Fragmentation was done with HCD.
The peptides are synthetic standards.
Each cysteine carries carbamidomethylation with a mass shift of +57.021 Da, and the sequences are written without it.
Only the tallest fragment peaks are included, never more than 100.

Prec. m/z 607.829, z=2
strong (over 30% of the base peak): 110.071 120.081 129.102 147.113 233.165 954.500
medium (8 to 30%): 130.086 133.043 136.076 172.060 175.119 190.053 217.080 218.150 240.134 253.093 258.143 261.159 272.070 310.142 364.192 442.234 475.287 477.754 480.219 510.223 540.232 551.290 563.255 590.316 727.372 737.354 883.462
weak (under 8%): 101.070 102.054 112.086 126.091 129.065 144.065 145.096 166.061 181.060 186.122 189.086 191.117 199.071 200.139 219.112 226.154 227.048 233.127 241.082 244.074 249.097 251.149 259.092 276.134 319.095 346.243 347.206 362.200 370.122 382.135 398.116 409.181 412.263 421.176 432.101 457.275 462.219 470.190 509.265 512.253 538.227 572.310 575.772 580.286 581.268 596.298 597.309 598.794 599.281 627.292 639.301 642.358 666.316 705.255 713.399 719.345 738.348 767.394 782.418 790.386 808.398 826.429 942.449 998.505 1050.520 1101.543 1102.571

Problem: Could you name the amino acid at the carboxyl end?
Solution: Lysine (K)

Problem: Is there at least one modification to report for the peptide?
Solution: The answer is no.

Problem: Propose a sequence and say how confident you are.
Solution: IFAGVHDEKAK (confidence 99%)

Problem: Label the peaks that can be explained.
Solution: [(101.070, "int(AG-CO)"), (102.054, "imm. E"), (110.071, "imm. H"), (120.081, "imm. F"), (129.065, "int(AG)"), (129.102, "y1-H2O"), (130.086, "y1-NH3"), (147.113, "y1"), (191.117, "int(FA-CO)"), (200.139, "y2-H2O"), (218.150, "y2"), (219.112, "int(FA)"), (233.165, "a2"), (240.134, "int(EK-H2O)"), (253.093, "int(HD)"), (258.143, "int(EK)"), (261.159, "b2"), (276.134, "int(FAG)"), (346.243, "y3"), (364.192, "y6++"), (382.135, "int(HDE)"), (409.181, "int(GVHD)"), (442.234, "y8++"), (457.275, "y4-H2O"), (475.287, "y4"), (477.754, "y9++"), (551.290, "y10++"), (572.310, "y5-H2O"), (590.316, "y5"), (727.372, "y6"), (883.462, "y8"), (954.500, "y9")]

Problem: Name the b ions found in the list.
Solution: b2.

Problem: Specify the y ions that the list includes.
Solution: y1, y2, y3, y4, y5, y6, y8, y9 and y10.